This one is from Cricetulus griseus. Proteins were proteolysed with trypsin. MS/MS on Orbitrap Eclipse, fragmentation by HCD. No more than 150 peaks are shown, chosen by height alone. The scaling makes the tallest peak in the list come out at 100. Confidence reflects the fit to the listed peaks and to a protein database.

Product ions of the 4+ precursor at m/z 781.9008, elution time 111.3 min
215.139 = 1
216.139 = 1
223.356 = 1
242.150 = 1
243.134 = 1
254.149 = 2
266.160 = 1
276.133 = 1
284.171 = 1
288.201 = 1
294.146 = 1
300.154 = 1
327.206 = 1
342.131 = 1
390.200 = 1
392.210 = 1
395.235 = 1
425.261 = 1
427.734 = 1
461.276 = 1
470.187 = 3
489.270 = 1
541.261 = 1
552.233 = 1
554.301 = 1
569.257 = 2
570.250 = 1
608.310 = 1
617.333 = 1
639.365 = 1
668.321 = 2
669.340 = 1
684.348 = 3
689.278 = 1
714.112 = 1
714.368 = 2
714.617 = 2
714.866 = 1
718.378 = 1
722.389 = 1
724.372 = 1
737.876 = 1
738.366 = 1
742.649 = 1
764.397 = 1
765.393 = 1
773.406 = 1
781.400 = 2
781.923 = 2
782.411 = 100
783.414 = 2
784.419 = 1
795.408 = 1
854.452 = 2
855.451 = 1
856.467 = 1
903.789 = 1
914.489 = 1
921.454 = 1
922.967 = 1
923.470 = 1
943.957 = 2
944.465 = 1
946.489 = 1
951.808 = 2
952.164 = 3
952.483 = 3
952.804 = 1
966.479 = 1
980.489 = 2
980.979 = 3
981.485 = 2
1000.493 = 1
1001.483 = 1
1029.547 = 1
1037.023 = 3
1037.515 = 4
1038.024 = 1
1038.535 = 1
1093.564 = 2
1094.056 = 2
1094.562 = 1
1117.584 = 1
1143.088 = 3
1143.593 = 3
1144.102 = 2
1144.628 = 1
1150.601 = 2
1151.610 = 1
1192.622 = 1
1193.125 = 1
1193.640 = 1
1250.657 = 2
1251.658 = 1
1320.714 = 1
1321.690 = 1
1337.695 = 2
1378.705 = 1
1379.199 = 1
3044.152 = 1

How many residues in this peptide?
It contains 28 residues.

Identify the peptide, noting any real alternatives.
* ASIPDEQVVLIDEQLHSPEGLAVDWVHK (confidence 99%)

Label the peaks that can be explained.
int(GLA) (242.150); b3-H2O (254.149); y2-H2O (266.160); y2 (284.171); int(EGL) (300.154); int(PDE) (342.131); y6²⁺ (392.210); y7²⁺ (427.734); int(PDEQ) (470.187); int(PDEQV) (569.257); int(PDEQVV) (668.321); y12²⁺ (669.340); y5 (684.348); y25⁴⁺ (714.112); y25⁴⁺ 13C (714.368); y25⁴⁺ 13C2 (714.617); y25⁴⁺ 13C3 (714.866); y13²⁺ (737.876); y6-H2O (765.393); y7 (854.452); y7 13C (855.451); b9-H2O (921.454); y16²⁺ (922.967); y16²⁺ 13C (923.470); y25³⁺ (951.808); y17²⁺ (980.489); y18²⁺ (1037.023); y19²⁺ (1093.564); y19²⁺ 13C (1094.056); y19²⁺ 13C2 (1094.562); y20²⁺ (1143.088); y20²⁺ 13C (1143.593); y20²⁺ 13C2 (1144.102); y21²⁺ (1192.622); y21²⁺ 13C (1193.125); y11 (1250.657); y11 13C (1251.658); y12 (1337.695); y24²⁺ (1378.705); y24²⁺ 13C (1379.199)